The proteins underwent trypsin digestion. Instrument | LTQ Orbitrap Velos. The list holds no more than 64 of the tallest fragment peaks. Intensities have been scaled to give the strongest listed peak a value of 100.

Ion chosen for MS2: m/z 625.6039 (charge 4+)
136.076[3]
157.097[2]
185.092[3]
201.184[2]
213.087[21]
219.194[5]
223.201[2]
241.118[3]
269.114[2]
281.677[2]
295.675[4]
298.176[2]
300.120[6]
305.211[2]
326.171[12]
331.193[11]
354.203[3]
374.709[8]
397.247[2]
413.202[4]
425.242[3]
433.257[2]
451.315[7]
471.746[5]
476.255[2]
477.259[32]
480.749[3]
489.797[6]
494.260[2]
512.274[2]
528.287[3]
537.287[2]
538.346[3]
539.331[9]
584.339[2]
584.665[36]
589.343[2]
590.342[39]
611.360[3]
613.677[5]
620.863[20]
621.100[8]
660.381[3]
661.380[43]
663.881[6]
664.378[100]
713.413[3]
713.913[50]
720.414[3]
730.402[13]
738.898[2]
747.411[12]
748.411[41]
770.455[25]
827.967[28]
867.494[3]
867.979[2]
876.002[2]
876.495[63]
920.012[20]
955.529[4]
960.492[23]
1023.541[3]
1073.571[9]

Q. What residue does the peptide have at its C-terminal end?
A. Lysine, written K.

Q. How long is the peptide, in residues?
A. 17 residues.

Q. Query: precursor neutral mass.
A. The m/z less the proton mass (1.00728), all multiplied by 4, is 2498.386 Da.

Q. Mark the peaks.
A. 136.08 -> imm. Y, 157.10 -> int SP-28, 185.09 -> int SP, 213.09 -> int PD, 281.68 -> y2-18^2, 300.12 -> int SPD, 305.21 -> cleaved tag, 326.17 -> int PDL, 413.20 -> int SPDL, 425.24 -> int PDLV, 433.26 -> y4^2, 451.32 -> y1, 477.26 -> b2, 489.80 -> y5^2, 512.27 -> int PDLVS, 539.33 -> y6^2, 584.67 -> y12^3, 590.34 -> b3, 613.68 -> y13^3, 620.86 -> y7^2, 621.10 -> p-18^4, 661.38 -> b4, 664.38 -> y8^2, 713.91 -> y9^2, 720.41 -> a5, 730.40 -> b5-18, 748.41 -> b5, 770.46 -> y10^2, 827.97 -> y11^2, 867.49 -> y12-18^2, 867.98 -> y12-17^2, 876.50 -> y12^2, 920.01 -> y13^2, 955.53 -> y14^2, 960.49 -> b7, 1073.57 -> b8

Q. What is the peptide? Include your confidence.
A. (itraq8)-GDIASPDLVSYVLREEK(itraq8)
Confidence in the match: high
Other contenders: none in contention

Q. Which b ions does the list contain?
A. b2, b3, b4, b5, b7 and b8.

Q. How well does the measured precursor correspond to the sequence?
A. Calculated m/z 625.6033 implies an error of +0.9 ppm.

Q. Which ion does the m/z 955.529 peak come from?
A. You are looking at y14^2 at m/z 955.529, which corresponds to the last 14 residues (ASPDLVSYVLREEK), charge 2+.